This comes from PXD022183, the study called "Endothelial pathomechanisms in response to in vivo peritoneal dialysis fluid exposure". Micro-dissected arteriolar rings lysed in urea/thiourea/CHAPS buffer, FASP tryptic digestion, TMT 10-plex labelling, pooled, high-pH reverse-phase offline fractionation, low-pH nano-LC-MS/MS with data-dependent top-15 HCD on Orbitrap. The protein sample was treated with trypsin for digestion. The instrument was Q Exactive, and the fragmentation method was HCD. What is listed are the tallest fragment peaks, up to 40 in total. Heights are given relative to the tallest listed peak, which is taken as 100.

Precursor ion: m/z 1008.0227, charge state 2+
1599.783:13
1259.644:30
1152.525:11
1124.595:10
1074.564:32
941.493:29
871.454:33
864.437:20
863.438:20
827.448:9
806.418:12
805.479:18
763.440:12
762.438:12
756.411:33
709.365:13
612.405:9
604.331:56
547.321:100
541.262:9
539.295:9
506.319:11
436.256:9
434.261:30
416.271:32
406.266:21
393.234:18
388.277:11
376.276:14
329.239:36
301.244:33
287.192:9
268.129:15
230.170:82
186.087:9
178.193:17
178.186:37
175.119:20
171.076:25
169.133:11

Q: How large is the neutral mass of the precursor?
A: With 1.00728 as the proton mass, (m/z − 1.00728) × 2 = 2014.031 Da.

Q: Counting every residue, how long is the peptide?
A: Number of residues: 17.

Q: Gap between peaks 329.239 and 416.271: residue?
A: Taking the difference yields 87.032, in agreement with serine (S), residue mass 87.032.

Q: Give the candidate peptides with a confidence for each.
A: (tmt)-VSPQDANPLMAN(deam)GTLTR
Conf.: 98%
Next best: none in contention

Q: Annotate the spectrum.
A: [(175.12, "y1"), (186.09, "int AN"), (230.17, "whole tag"), (301.24, "a1"), (329.24, "b1"), (388.28, "a2"), (416.27, "b2"), (547.32, "y5"), (756.41, "b5"), (827.45, "b6"), (941.49, "b7"), (1074.56, "y10"), (1259.64, "y12"), (1599.78, "y15")]

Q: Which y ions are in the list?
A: y1, y5, y10, y12 and y15.

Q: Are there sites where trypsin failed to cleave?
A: No missed cleavages.

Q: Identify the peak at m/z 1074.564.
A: m/z 1074.564: y10, the last 10 residues (PLMANGTLTR), charge 1+.